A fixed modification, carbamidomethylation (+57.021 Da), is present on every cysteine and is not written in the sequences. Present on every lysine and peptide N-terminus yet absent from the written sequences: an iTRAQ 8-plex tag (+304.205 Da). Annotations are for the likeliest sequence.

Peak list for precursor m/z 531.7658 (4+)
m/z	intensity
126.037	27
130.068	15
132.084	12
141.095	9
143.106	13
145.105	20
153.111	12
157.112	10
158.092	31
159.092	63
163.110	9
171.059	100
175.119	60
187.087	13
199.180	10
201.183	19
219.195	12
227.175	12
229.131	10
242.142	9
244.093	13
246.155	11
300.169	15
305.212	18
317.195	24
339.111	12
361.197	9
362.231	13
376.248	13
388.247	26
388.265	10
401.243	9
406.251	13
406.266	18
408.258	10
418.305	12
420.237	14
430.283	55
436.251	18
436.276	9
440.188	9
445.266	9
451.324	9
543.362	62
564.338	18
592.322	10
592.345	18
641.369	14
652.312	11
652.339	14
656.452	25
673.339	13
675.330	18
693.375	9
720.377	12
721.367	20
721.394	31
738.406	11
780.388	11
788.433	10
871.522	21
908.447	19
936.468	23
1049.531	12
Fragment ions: y1-NH3 (158.092); imm W (159.092); y1 (175.119); intact tag (305.212); y2 (361.197); a1 (408.258); b1 (436.251); b3 (652.339); y4 (675.330); b4 (780.388); y5 (788.433)
Top hit: MTDQEAIQDLWQWR, very strong, 99%
PTMs: only the fixed ones
Molecular formula: C87[13C]7H142N25[15N]O28S
Calculated mass: 2123.0413 Da
Explained intensity: 22%
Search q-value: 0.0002
Protein: Nucleophosmin (Npm1, Q61937)
Protein's organism: Mus musculus
Measured neutral mass: 2123.034 Da
Order not fixed by the main ion series: T2-D3, E5-D9, W11-Q12

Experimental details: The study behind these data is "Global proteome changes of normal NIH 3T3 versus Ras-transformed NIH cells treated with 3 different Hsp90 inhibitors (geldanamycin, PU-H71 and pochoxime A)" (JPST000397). The sample was prepared from Mus musculus. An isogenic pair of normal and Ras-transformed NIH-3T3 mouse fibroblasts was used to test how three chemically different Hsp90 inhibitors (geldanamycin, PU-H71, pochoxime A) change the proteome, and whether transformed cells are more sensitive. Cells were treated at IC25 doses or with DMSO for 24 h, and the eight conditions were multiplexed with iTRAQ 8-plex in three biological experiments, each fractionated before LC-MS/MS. Sample conditions: material: cultured fibroblast cells; time: 24 h treatment; medium: DMEM with 10% fetal bovine serum; mixed in run: normal NIH-3T3 and Ras-transformed NIH-3T3 cells treated with vehicle (DMSO), geldanamycin, PU-H71 or pochoxime A. Proteins were proteolysed with trypsin. Spectrometer: TripleTOF 5600.